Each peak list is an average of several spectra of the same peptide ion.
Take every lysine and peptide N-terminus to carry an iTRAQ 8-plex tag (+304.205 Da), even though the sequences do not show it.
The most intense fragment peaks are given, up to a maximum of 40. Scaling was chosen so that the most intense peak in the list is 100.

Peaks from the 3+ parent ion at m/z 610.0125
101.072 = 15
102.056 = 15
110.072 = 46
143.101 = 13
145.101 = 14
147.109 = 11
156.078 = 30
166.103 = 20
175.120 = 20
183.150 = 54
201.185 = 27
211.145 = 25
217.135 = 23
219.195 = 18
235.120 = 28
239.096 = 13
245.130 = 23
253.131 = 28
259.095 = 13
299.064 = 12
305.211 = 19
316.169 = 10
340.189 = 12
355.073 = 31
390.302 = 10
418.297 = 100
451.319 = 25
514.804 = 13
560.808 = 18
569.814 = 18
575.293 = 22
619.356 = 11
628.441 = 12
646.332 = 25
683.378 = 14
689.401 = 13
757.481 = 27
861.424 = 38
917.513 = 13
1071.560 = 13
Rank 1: LPIEPISQASANQR, probability 99%
PTMs: only the fixed ones
Formula: C72[13C]7H134N23[15N]O25
Theoretical neutral mass: 1827.0157 Da
Share of listed intensity explained: 37%
Backbone bonds with an ion: 7 of 13
From protein: ATP-dependent RNA helicase HrpA (hrpA, P43329)
Position in protein: 383-396
Organism: Escherichia coli
Order not fixed by the main ion series: P2-I3, P5-I6, S7-Q8, S10-Q13
Peak assignments:
175.120  y1+
575.293  y5+
646.332  y6+
861.424  y8+
1071.560  y10+
418.297  b1+
628.441  b3+
757.481  b4+
390.302  a1+
340.189  int PIE
101.072  immonium Q
102.056  immonium E
305.211  whole tag

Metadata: The sample was obtained from Escherichia coli. The data were collected using HCD fragmentation.